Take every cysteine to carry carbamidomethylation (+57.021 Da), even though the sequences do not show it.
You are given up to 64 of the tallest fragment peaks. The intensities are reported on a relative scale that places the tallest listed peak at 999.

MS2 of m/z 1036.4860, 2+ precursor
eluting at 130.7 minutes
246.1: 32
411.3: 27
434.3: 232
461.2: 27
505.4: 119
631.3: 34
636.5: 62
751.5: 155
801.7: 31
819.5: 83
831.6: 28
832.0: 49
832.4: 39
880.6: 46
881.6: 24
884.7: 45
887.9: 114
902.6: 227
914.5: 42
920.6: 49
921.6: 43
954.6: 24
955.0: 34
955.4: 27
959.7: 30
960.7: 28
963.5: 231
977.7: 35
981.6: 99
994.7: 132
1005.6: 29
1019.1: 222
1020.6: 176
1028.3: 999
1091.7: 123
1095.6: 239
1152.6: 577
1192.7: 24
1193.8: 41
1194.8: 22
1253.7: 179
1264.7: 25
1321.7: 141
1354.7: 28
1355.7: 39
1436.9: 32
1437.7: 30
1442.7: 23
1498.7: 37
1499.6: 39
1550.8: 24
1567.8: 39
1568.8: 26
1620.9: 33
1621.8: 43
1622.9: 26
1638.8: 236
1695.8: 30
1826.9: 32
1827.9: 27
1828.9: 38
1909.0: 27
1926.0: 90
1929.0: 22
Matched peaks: y2 +VK = 246.1; y4 +GM = 434.3; y5 +A = 505.4; y6 +M = 636.5; y7 +D = 751.5; y8 +E = 880.6; y9 +T = 981.6; y10 +N = 1095.6; y11 +G = 1152.6; y12 +T = 1253.7; y13 +T = 1354.7; y15 +GS = 1498.7; y16²⁺ +Y = 831.6; y17²⁺ +I = 887.9; b4 = 411.3; b6 +YG = 631.3; b8 +ST = 819.5; b9 +T = 920.6; b10 +G = 977.7; b11 +N = 1091.7; b12 +T = 1192.7; b13 +E = 1321.7; b14 +D = 1436.9; b15 +M = 1567.8; b16 +A = 1638.8; b17 +G = 1695.8; b18 +M = 1826.9; b19 +V = 1926.0; y9-H2O = 963.5; b9-H2O = 902.6; b10-H2O = 959.7; b15-NH3 = 1550.8; b16-H2O = 1620.9; b16-NH3 = 1621.8; b19-NH3 = 1909.0; y8 iso1 = 881.6; b14 iso1 = 1437.7; y15 iso1 = 1499.6; b15 iso1 = 1568.8; b16-NH3 iso1 = 1622.9; b18 iso1 = 1827.9
Hits: {"ALIIYGSTTGNTEDMAGMVK": "confident, 99%"}
Chemical formula: C88H146N22O31S2
Intensity explained: 63%
Measured neutral mass: 2070.957 Da
Stretches of unproven order: A1-I3

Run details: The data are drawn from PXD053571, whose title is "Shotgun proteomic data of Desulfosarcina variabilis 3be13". Derived from Desulfosarcina variabilis str. Montpellier. Recorded for this sample: strain: 3be13; material: cell pellet. The digestion used trypsin. Which instrument? Bruker Daltonics amaZon series. MS2 resolution: low (0.5 m/z tolerance).